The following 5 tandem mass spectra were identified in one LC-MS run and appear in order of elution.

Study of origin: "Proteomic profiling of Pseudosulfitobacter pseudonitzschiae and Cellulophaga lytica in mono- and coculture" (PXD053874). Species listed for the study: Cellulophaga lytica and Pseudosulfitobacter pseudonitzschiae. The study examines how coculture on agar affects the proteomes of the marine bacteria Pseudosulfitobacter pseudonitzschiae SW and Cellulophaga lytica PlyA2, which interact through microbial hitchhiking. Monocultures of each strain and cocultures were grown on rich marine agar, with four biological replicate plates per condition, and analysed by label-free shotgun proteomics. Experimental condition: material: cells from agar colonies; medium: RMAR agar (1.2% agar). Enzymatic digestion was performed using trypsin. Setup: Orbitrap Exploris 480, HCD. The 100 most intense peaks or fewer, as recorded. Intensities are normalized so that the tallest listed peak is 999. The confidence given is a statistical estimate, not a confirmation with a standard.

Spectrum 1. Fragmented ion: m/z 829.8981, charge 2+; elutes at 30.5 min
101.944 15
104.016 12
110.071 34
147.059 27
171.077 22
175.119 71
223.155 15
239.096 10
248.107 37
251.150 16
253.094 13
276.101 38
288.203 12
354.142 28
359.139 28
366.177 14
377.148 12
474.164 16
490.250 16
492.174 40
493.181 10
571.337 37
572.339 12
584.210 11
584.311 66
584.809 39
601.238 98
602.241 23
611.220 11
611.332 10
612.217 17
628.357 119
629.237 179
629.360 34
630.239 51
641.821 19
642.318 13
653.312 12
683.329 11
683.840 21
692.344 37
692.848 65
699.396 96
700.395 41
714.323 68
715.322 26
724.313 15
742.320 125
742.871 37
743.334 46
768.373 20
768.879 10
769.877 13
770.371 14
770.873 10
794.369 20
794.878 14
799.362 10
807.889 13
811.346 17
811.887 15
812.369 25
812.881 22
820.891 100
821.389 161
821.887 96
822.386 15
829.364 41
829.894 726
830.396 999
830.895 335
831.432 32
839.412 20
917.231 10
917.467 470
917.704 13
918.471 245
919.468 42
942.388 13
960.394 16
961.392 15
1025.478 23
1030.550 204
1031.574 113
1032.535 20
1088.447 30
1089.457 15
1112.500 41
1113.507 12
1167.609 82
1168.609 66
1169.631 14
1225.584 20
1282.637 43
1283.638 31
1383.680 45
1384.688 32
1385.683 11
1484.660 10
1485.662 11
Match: C[+71.0371]TTDHISMAGPWLR, probability 90%
Ions assigned: {"175.119": "y1", "288.203": "y2", "571.337": "y4", "628.357": "y5", "699.396": "y6", "917.467": "y8", "1030.550": "y9", "1167.609": "y10", "584.311": "y10^2", "1282.637": "y11", "641.821": "y11^2", "1383.680": "y12", "692.344": "y12^2", "742.871": "y13^2", "276.101": "b2", "377.148": "b3", "492.174": "b4", "629.237": "b5", "742.320": "b6", "960.394": "b8", "1088.447": "b10", "1484.660": "b13", "611.332": "y5-NH3", "683.840": "y12-NH3^2", "359.139": "b3-H2O", "474.164": "b4-H2O", "611.220": "b5-H2O", "724.313": "b6-H2O", "811.346": "b7-H2O", "942.388": "b8-H2O", "147.059": "a1", "248.107": "a2", "601.238": "a5", "714.323": "a6", "820.891": "p-H2O^2", "821.389": "p-NH3^2", "829.894": "p^2", "223.155": "internal-HI-CO", "251.150": "internal-HI", "253.094": "internal-DH", "354.142": "internal-TDH", "366.177": "internal-DHI", "110.071": "Imm-H", "493.181": "b4 13C", "572.339": "y4 13C", "584.809": "y10^2 13C", "602.241": "a5 13C", "629.360": "y5 13C", "630.239": "b5 13C", "642.318": "y11^2 13C", "700.395": "y6 13C", "715.322": "a6 13C", "821.887": "p-NH3^2 13C", "822.386": "p-NH3^2 13C2", "830.396": "p^2 13C", "830.895": "p^2 13C2", "918.471": "y8 13C", "919.468": "y8 13C2", "961.392": "b8 13C", "1089.457": "b10 13C", "1168.609": "y10 13C", "1283.638": "y11 13C", "1384.688": "y12 13C", "1385.683": "y12 13C2", "1485.662": "b13 13C"}
Another precursor seems to contribute: LTGYLSGESVYPSMR [z=2] - y5 653.312, y7 839.412, y9 1025.478, y10 1112.500, y11 1225.584

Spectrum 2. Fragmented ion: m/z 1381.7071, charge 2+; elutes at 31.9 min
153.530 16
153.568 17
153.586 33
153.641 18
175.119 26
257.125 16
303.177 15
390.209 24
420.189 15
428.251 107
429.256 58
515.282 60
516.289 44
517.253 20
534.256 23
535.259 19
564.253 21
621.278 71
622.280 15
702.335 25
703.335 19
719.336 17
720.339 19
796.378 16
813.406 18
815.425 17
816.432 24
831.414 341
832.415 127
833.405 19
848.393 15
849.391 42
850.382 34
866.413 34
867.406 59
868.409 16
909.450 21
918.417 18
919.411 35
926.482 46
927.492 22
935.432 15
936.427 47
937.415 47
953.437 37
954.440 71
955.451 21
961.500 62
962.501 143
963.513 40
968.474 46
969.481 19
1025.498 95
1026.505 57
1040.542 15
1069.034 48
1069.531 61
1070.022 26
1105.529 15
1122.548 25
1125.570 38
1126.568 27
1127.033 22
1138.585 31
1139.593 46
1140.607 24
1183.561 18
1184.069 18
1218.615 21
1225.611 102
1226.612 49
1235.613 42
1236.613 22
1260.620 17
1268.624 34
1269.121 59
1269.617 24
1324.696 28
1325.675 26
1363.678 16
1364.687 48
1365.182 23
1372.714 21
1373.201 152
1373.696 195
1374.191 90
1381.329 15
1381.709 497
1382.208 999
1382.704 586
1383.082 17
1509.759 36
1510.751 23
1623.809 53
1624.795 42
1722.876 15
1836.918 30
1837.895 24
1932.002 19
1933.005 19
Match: ILGLNDSNVNVNGGAVSLGHPLGC[+71.0371]SGAR, probability 90%
Ions assigned: {"175.119": "y1", "303.177": "y3", "390.209": "y4", "564.253": "y5", "621.278": "y6", "831.414": "y8", "968.474": "y9", "1025.498": "y10", "1138.585": "y11", "1225.611": "y12", "1324.696": "y13", "1509.759": "y16", "1623.809": "y17", "1722.876": "y18", "1836.918": "y19", "1069.034": "y22^2", "1183.561": "y24^2", "1268.624": "y26^2", "926.482": "b9", "1040.542": "b10", "1139.593": "b11", "1932.002": "b20", "813.406": "y8-H2O", "1372.714": "p-H2O^2", "1373.201": "p-NH3^2", "1381.709": "p^2", "622.280": "y6 13C", "832.415": "y8 13C", "927.492": "b9 13C", "969.481": "y9 13C", "1026.505": "y10 13C", "1069.531": "y22^2 13C", "1184.069": "y24^2 13C", "1226.612": "y12 13C", "1269.121": "y26^2 13C", "1269.617": "y26^2 13C2", "1373.696": "p-NH3^2 13C", "1374.191": "p-NH3^2 13C2", "1382.208": "p^2 13C", "1382.704": "p^2 13C2", "1510.751": "y16 13C", "1933.005": "b20 13C"}

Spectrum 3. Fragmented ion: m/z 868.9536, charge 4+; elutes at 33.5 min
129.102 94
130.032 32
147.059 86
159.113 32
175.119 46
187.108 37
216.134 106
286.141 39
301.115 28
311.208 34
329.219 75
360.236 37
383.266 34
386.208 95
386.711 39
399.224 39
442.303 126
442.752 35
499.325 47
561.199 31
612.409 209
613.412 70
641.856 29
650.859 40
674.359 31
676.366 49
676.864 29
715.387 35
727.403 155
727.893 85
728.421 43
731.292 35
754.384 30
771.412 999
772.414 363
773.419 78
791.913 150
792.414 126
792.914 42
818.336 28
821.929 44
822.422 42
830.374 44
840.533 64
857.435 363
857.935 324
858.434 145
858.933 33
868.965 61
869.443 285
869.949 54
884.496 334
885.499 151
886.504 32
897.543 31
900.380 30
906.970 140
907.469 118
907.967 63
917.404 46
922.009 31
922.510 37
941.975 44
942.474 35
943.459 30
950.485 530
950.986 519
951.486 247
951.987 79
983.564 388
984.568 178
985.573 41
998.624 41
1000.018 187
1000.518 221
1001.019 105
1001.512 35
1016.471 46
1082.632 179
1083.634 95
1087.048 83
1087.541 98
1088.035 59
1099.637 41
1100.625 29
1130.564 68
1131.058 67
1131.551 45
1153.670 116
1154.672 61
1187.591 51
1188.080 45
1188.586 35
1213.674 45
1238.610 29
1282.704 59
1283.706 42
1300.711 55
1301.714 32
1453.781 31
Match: SKIIGIDLGTTNSC[+71.0371]VSVMEGNEAVVIPNAEGKR, probability 90%
Ions assigned: {"175.119": "y1", "360.236": "y3", "674.359": "y6", "771.412": "y7", "386.208": "y7^2", "884.496": "y8", "442.752": "y8^2", "983.564": "y9", "1082.632": "y10", "1153.670": "y11", "1282.704": "y12", "641.856": "y12^2", "1453.781": "y14", "791.913": "y15^2", "857.435": "y16^2", "906.970": "y17^2", "950.485": "y18^2", "1000.018": "y19^2", "1087.048": "y20^2", "1130.564": "y21^2", "1187.591": "y22^2", "216.134": "b2", "329.219": "b3", "442.303": "b4", "499.325": "b5", "612.409": "b6", "897.543": "b9", "1099.637": "b11", "1213.674": "b12", "1300.711": "b13", "650.859": "b13^2", "754.384": "y7-NH3", "941.975": "y18-NH3^2", "311.208": "b3-H2O", "821.929": "b16-H2O^2", "159.113": "internal-VS-CO", "187.108": "internal-VS", "286.141": "internal-GID", "301.115": "internal-EGN", "383.266": "internal-AVVI", "399.224": "internal-IGID", "386.711": "y7^2 13C", "613.412": "b6 13C", "772.414": "y7 13C", "773.419": "y7 13C2", "792.414": "y15^2 13C", "792.914": "y15^2 13C2", "857.935": "y16^2 13C", "858.434": "y16^2 13C2", "858.933": "y16^2 13C3", "885.499": "y8 13C", "886.504": "y8 13C2", "907.469": "y17^2 13C", "907.967": "y17^2 13C2", "942.474": "y18-NH3^2 13C", "950.986": "y18^2 13C", "951.486": "y18^2 13C2", "951.987": "y18^2 13C3", "984.568": "y9 13C", "985.573": "y9 13C2", "1000.518": "y19^2 13C", "1001.019": "y19^2 13C2", "1001.512": "y19^2 13C3", "1083.634": "y10 13C", "1087.541": "y20^2 13C", "1088.035": "y20^2 13C2", "1131.058": "y21^2 13C", "1131.551": "y21^2 13C2", "1154.672": "y11 13C", "1283.706": "y12 13C", "1301.714": "b13 13C"}

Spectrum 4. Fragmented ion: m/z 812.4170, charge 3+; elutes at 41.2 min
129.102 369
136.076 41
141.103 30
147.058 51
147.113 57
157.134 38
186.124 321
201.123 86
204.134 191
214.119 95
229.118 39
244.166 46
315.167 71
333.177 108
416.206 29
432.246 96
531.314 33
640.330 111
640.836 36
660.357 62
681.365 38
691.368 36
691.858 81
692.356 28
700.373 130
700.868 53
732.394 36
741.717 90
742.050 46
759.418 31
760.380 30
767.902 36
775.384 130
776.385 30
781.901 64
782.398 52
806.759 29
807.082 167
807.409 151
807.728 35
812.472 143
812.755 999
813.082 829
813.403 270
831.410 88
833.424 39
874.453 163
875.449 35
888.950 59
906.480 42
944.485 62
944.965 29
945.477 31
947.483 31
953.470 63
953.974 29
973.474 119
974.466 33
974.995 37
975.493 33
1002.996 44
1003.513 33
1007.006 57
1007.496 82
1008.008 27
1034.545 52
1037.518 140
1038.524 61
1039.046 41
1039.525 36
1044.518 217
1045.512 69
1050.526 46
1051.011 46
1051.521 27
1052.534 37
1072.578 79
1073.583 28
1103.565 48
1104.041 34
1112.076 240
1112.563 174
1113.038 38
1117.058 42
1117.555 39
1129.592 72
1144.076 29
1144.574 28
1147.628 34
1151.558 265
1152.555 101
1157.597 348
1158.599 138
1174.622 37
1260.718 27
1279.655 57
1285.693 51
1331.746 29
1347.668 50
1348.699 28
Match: IAC[+71.0371]QDATAQMALLQFMQAGKPK, probability 90%
Ions assigned: {"147.113": "y1", "244.166": "y2", "759.418": "y7", "906.480": "y8", "1034.545": "y9", "1147.628": "y10", "1260.718": "y11", "1331.746": "y12", "974.995": "y18^2", "1039.046": "y19^2", "129.102": "y1-H2O", "1117.058": "y20-H2O^2", "157.134": "a2", "975.493": "y18^2 13C", "1117.555": "y20-H2O^2 13C"}

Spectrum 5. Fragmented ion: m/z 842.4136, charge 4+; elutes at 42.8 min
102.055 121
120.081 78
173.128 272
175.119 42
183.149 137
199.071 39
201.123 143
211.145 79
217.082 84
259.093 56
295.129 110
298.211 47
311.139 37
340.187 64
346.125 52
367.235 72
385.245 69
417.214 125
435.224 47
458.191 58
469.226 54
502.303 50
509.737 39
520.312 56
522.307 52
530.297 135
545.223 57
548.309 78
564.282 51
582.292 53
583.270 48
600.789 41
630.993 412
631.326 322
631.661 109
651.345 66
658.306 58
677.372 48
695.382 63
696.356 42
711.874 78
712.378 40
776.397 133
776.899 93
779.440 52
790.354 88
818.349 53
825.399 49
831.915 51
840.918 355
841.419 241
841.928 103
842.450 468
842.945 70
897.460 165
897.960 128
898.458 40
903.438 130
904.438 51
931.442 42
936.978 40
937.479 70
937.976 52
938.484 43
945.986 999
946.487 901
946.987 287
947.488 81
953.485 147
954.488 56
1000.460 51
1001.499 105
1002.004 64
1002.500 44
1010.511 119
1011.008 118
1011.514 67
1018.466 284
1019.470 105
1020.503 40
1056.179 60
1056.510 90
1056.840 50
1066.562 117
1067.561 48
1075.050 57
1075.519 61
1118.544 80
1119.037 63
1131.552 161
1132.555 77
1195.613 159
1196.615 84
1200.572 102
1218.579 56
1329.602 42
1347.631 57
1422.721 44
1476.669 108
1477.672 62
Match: SLFSSHMIDLSEEPIEENIEIC[+71.0371]KEYLAR, probability 90%
Ions assigned: {"175.119": "y1", "522.307": "y4", "651.345": "y5", "779.440": "y6", "953.485": "y7", "1066.562": "y8", "1195.613": "y9", "711.874": "y11^2", "776.397": "y12^2", "897.460": "y14^2", "945.986": "y15^2", "630.993": "y15^3", "1010.511": "y16^2", "1118.544": "y18^2", "1056.179": "y26^3", "201.123": "b2", "435.224": "b4", "790.354": "b7", "903.438": "b8", "1018.466": "b9", "509.737": "b9^2", "1131.552": "b10", "1218.579": "b11", "1347.631": "b12", "1476.669": "b13", "831.915": "y13-H2O^2", "936.978": "y15-H2O^2", "937.479": "y15-NH3^2", "1001.499": "y16-H2O^2", "417.214": "b4-H2O", "1000.460": "b9-H2O", "1200.572": "b11-H2O", "600.789": "b11-H2O^2", "1329.602": "b12-H2O", "173.128": "a2", "183.149": "internal-PI-CO", "199.071": "internal-SE-H2O", "211.145": "internal-PI", "217.082": "internal-SE", "259.093": "internal-EE", "340.187": "internal-EPI", "346.125": "internal-SEE", "469.226": "internal-SHMI", "583.270": "internal-PIEEN", "696.356": "internal-PIEENI", "102.055": "Imm-E", "120.081": "Imm-F", "631.326": "y15^3 13C", "631.661": "y15^3 13C2", "712.378": "y11^2 13C", "776.899": "y12^2 13C", "897.960": "y14^2 13C", "898.458": "y14^2 13C2", "904.438": "b8 13C", "937.976": "y15-NH3^2 13C", "938.484": "y15-NH3^2 13C2", "946.487": "y15^2 13C", "946.987": "y15^2 13C2", "947.488": "y15^2 13C3", "954.488": "y7 13C", "1002.004": "y16-H2O^2 13C", "1002.500": "y16-H2O^2 13C2", "1011.008": "y16^2 13C", "1011.514": "y16^2 13C2", "1019.470": "b9 13C", "1056.510": "y26^3 13C", "1056.840": "y26^3 13C2", "1067.561": "y8 13C", "1119.037": "y18^2 13C", "1132.555": "b10 13C", "1196.615": "y9 13C", "1477.672": "b13 13C"}